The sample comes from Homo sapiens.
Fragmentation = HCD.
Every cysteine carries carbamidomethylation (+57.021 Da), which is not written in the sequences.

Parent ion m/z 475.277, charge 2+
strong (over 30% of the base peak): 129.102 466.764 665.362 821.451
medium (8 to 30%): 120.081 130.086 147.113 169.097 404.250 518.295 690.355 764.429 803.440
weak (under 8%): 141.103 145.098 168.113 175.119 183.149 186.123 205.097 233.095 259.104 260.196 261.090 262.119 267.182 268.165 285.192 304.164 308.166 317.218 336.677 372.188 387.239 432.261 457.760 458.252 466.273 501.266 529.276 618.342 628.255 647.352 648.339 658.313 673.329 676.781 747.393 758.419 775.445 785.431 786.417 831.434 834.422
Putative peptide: KGVFNSGLK, 99%
PTMs: none
Chemical formula: C43H72N12O12
Calculated monoisotopic mass: 948.5393 Da
Measured neutral mass: 948.539 Da
Residues the ladder does not order: none
Fragment assignments: 821.451 y8, 129.102 y1-H2O, 466.764 p-NH3²⁺, 665.362 y6, 147.113 y1, 764.429 y7, 803.440 b8, 130.086 y1-NH3, 518.295 y5, 404.250 y4, 120.081 Imm-F, 690.355 b7, 169.097 b2-NH3, 317.218 y3, 786.417 b8-NH3, 775.445 a8, 466.273 p-H2O²⁺, 285.192 b3, 186.123 b2, 268.165 b3-NH3, 260.196 y2, 673.329 b7-NH3, 267.182 b3-H2O, 785.431 b8-H2O, 432.261 b4, 648.339 y6-NH3, 647.352 y6-H2O, 529.276 b5-NH3, 372.188 internal-NSGL, 262.119 internal-FN, 308.166 b6-H2O²⁺, 336.677 b7-H2O²⁺, 501.266 y5-NH3, 168.113 b2-H2O, 259.104 internal-NSG, 304.164 internal-GVF